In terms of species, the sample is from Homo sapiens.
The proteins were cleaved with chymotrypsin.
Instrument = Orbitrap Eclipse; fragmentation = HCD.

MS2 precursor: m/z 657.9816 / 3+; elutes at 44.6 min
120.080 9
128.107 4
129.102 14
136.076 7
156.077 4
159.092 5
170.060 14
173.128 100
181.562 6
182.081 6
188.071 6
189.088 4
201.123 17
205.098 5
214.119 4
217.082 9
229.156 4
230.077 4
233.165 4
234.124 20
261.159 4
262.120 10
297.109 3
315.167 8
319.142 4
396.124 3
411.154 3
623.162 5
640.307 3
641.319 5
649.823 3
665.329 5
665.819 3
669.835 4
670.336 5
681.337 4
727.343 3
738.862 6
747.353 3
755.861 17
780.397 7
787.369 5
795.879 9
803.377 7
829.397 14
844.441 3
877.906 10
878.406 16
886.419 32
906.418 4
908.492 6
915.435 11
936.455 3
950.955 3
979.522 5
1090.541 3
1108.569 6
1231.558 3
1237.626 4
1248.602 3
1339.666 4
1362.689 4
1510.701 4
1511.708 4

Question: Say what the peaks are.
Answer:
mz,ion
120.080,imm F
136.076,imm Y
173.128,a2
182.081,y1
189.088,int DT-CO
201.123,b2
205.098,int FG
214.119,int VN
217.082,int DT
230.077,int ND
234.124,int NF-CO
262.120,int NF
297.109,y2
315.167,b3
319.142,int NFG
411.154,y3
669.835,y11²⁺
670.336,y11²⁺ isotope
727.343,y12²⁺
747.353,y13-NH3²⁺
755.861,y13²⁺
780.397,y6
829.397,y14²⁺
877.906,y15-NH3²⁺
878.406,y15-NH3²⁺ isotope
886.419,y15²⁺
908.492,y7
979.522,y8
1090.541,y9-H2O
1108.569,y9
1237.626,y10
1510.701,y13
1511.708,y13 isotope

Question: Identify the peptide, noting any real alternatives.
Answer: TVNFGDTEEAKKQINDY
Match confidence: firm